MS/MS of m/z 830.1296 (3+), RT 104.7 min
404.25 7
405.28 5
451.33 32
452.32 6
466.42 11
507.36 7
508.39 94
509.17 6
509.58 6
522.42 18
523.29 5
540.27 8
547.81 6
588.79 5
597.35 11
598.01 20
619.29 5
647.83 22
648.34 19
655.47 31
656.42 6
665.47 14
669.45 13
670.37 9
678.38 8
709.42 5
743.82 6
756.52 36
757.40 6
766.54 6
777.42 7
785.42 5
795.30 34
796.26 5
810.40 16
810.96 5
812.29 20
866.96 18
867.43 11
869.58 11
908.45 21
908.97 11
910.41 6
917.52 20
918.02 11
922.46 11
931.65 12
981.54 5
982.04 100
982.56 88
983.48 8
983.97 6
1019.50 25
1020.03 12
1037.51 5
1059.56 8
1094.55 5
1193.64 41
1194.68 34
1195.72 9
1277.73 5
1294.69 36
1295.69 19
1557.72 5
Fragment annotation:
451.33  y1 +K[+304.2071]
508.39  y2 +G
655.47  y3 +F
756.52  y4 +T
869.58  y5 +L
982.56  y6 +L
1194.68  y8 +PD
619.29  b3 +[+304.2071]-AGW
766.54  b4 +F
922.46  b6 +GV
1037.51  b7 +D
1094.55  b8 +G
547.81  b8++
1193.64  b9 +V
597.35  b9++
1294.69  b10 +T
647.83  b10++
810.40  b13++ +PDL
866.96  b14++ +L
917.52  b15++ +T
1277.73  y9-H2O
908.45  b15-H2O++
982.04  b16-H2O++
1019.50  b7-H2O or b17++
452.32  y1 13C
656.42  y3 13C
757.40  y4 13C
983.48  y6 13C
1195.72  y8 13C
Rank 1: [+304.2071]-AGWFGVDGVTPDLLTFGK[+304.2071] (confident, 99%)
PTMs: a TMTpro tag on the N-terminus and a TMTpro tag on K18; Chemical formula: C105[13C]14H180N22[15N]4O31; Theoretical neutral mass: 2487.3659 Da; Precursor mass error: +0.4 ppm; Share of listed intensity explained: 67%; Protein: Glutamate-1-semialdehyde 2,1-aminomutase (hemL, A0A291QDP8); Species: Streptomyces formicae

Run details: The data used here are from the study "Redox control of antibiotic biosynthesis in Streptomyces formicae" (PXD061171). Organism: Streptomyces formicae. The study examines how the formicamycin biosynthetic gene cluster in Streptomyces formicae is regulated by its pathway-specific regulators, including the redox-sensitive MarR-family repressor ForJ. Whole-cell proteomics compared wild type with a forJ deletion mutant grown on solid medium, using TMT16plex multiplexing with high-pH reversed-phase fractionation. Experimental condition: material: whole-cell biomass; medium: SFM agar; time: 5 days growth. The digestion used trypsin. The spectra come from Orbitrap Eclipse, and fragmentation was by CID. Fragment tolerance: 0.5 m/z.